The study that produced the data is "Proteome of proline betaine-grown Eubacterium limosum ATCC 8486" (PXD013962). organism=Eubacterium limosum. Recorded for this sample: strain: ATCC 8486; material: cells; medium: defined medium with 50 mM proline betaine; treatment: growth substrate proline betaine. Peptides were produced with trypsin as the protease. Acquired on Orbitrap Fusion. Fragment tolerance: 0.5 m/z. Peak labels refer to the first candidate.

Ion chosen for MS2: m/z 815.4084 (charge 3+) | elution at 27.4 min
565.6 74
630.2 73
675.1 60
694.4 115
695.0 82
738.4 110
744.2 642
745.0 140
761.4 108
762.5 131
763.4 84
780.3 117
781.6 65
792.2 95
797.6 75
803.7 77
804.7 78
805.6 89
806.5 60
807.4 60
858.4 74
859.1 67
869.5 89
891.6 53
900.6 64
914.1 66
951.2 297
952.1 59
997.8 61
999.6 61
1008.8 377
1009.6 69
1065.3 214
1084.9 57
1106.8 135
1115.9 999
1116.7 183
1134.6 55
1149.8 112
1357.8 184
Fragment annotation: 891.6 y7, 1134.6 y9, 675.1 y11 2+, 858.4 y14 2+, 951.2 y16 2+, 1008.8 y17 2+, 1065.3 y18 2+, 1115.9 y19 2+, 744.2 y19 3+, 1084.9 b19 2+, 1149.8 b20 2+, 999.6 y17-H2O 2+, 1106.8 y19-H2O 2+
Hits:
1. TITLDGQHMVTIQDTHTYIEK (0.99)
Explained intensity: 56%
Backbone bonds with an ion: 10 of 20
Source protein: Barstar family protein (B2M23_18060, A0AAC9W4N3)
Position in protein: 3-23
Protein's organism: Eubacterium limosum
Neutral mass: 2443.203 Da